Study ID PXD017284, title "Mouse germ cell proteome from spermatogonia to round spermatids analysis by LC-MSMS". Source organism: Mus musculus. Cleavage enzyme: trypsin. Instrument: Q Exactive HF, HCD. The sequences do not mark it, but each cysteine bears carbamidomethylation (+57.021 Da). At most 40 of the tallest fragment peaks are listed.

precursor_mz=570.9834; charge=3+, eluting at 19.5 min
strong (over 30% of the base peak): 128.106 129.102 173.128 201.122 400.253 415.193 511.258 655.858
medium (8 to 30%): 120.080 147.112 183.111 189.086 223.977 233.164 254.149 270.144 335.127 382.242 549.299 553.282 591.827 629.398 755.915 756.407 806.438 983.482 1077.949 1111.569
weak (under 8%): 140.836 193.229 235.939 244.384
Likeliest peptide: VTSLQGRPQDTKPGVK
Certainty: 0.90
Lower-ranked matches: n/a
Modifications: none; Elemental formula: C73H127N23O24; Backbone bonds with an ion: 7 of 15; From protein: RNA-binding protein 33 (Rbm33, Q9CXK9); Location: 1008-1023; Taxon: Mus musculus; Residues whose order the peaks leave open: S3-L4, G6-D10, T11-K12, P13-V15
Peak assignments:
mz,ion
147.11,y1+ +K
400.25,y4+ +PGV
629.40,y6+ +TK
591.83,y11++
655.86,y12++ +Q
755.92,y14++ +SL
806.44,y15++ +T
201.12,b2+ +VT
129.10,y1-H2O+
382.24,y4-H2O+
183.11,b2-H2O+
270.14,b3-H2O+
173.13,a2+
189.09,int(TS)
254.15,int(PGV)